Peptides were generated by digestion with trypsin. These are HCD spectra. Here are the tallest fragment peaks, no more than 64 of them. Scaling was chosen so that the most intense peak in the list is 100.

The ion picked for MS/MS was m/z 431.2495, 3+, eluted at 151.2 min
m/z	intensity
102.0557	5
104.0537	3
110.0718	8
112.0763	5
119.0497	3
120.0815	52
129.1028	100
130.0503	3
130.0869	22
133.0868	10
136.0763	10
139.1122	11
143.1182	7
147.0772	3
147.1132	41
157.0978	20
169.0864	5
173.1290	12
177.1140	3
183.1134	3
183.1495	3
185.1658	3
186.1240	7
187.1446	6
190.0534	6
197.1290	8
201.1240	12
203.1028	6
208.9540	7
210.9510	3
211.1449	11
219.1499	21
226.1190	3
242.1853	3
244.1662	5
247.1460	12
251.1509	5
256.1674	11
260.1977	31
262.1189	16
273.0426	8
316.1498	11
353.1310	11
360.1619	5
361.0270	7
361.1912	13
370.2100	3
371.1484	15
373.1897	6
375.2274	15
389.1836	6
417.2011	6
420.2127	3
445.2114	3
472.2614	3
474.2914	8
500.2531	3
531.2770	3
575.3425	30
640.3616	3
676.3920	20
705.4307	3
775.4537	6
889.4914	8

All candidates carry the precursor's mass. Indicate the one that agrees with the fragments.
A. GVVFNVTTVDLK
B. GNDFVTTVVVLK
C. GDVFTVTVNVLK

Result: A, GVVFNVTTVDLK. Matches (b and y ions) = 10 for A, 2 for B and 2 for C.

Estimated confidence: 0.99
Identified fragments:
- 129.1028: a2
- 120.0815: immonium F
- 147.1132: y1
- 260.1977: y2
- 575.3425: y5
- 130.0869: y1-NH3
- 219.1499: internal-VF-CO
- 676.3920: y6
- 157.0978: b2
- 262.1189: internal-FN
- 375.2274: y3
- 361.1912: internal-VFN
- 173.1290: internal-VT-CO
- 201.1240: internal-VT
- 247.1460: internal-VF
- 316.1498: internal-TVD
- 256.1674: b3
- 889.4914: y8
- 474.2914: y4
- 203.1028: internal-TT
- 417.2011: internal-TTVD
- 775.4537: y7
- 242.1853: y2-H2O
- 500.2531: b5-NH3
- 183.1134: internal-VT-H2O